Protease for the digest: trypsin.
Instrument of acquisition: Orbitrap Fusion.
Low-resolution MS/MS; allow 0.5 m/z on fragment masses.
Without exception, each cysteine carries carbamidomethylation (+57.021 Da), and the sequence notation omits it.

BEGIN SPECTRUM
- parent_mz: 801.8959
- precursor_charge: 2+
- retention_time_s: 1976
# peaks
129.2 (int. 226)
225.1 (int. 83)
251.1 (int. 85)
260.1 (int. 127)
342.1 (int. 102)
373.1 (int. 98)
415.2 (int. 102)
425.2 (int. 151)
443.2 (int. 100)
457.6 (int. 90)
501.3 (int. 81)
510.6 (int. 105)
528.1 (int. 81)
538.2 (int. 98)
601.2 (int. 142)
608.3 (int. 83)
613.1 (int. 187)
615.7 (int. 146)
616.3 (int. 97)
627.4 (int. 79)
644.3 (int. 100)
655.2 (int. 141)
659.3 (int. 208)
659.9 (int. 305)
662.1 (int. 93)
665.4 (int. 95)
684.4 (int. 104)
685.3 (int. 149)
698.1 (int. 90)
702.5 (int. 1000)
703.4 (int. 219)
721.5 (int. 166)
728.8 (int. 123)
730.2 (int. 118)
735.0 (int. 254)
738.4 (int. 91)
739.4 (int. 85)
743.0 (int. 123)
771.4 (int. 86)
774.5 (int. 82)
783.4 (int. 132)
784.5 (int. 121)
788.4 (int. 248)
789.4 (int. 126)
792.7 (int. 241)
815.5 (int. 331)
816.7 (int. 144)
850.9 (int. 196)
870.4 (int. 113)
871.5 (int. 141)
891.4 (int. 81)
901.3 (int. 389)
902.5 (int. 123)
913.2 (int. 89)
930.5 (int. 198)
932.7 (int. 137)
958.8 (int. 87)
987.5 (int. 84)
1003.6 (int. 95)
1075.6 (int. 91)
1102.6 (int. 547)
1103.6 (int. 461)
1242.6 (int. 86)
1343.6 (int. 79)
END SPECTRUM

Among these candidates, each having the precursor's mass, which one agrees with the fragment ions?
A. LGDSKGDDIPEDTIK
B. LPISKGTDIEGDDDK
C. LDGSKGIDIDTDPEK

Best fit: A

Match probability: 99%
Fragment matches:
m/z 260.1: y2
m/z 702.5: y6
m/z 815.5: y7
m/z 930.5: y8
m/z 1102.6: y10
m/z 659.3: y12++
m/z 373.1: b4
m/z 501.3: b5
m/z 788.4: b8
m/z 901.3: b9
m/z 1242.6: b12
m/z 1343.6: b13
m/z 129.2: y1-H2O
m/z 684.4: y6-H2O
m/z 771.4: b8-NH3
m/z 703.4: y6 iso1
m/z 789.4: b8 iso1
m/z 816.7: y7 iso1
m/z 902.5: b9 iso1
m/z 1103.6: y10 iso1